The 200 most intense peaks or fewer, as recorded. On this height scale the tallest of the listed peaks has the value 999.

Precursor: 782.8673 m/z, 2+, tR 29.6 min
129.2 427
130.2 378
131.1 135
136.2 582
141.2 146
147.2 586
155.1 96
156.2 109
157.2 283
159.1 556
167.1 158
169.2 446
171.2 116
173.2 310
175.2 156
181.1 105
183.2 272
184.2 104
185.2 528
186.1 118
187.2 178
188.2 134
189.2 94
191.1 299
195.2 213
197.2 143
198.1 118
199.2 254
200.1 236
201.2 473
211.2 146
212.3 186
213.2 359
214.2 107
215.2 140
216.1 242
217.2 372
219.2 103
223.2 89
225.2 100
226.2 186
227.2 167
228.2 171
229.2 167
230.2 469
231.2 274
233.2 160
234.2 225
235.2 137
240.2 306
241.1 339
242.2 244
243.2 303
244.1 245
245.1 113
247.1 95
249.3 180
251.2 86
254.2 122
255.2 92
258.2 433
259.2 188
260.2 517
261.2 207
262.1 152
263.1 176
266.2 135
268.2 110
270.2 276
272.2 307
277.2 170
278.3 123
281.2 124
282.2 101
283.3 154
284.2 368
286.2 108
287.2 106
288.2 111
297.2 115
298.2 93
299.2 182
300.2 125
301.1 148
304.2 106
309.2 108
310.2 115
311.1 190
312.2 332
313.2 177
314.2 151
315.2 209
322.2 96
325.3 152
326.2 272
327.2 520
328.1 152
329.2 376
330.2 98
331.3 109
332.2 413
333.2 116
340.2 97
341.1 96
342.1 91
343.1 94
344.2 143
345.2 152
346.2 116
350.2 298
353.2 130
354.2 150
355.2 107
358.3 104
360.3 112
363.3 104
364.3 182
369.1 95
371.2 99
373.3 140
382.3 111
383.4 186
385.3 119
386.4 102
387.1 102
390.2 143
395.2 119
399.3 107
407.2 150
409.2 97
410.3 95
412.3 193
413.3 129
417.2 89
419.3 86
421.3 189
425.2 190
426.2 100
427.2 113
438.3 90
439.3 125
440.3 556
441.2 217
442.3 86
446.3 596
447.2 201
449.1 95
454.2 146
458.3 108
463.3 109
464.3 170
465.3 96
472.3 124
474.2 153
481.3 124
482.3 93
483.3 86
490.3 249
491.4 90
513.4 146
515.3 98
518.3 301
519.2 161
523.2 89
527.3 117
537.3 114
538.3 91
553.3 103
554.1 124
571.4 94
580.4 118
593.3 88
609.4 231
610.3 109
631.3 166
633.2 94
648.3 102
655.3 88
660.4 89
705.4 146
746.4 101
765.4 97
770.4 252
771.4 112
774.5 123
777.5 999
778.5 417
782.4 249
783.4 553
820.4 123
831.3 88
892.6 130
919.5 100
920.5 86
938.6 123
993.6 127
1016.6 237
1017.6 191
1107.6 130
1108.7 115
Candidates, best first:
  QEAENTDPAYWIK | very high, 99%
Calculated monoisotopic mass: 1563.7205 Da | Intensity explained: 25% | Bond coverage: 10 of 12 | Measured neutral mass: 1563.720 Da
Ions assigned:
ion	m/z
y6	777.5
y3	446.3
y1	147.2
Y immonium	136.2
b4-H2O	440.3
W immonium	159.1
y2	260.2
a2	230.2
b2	258.2
y1-H2O	129.2
y6 13C	778.5
b3	329.2
b2-NH3	241.1
b3-NH3	312.2
b2-H2O	240.2
b7-H2O	770.4
y4	609.4
y3 13C	447.2
b3-H2O	311.1
y9	1107.6
y7	892.6
y8	993.6
y9 13C	1108.7
b7-H2O 13C	771.4
y4 13C	610.3
b4	458.3
b6-H2O	655.3

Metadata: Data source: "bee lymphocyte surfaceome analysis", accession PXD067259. Species of origin: Apis mellifera. Sample details: material: hemocytes; extract: cell-surface tryptic shaving peptides. Proteolytic enzyme: trypsin. How were the spectra acquired? On Orbitrap Exploris 240, using HCD. Low-resolution MS/MS; allow 0.5 m/z on fragment masses.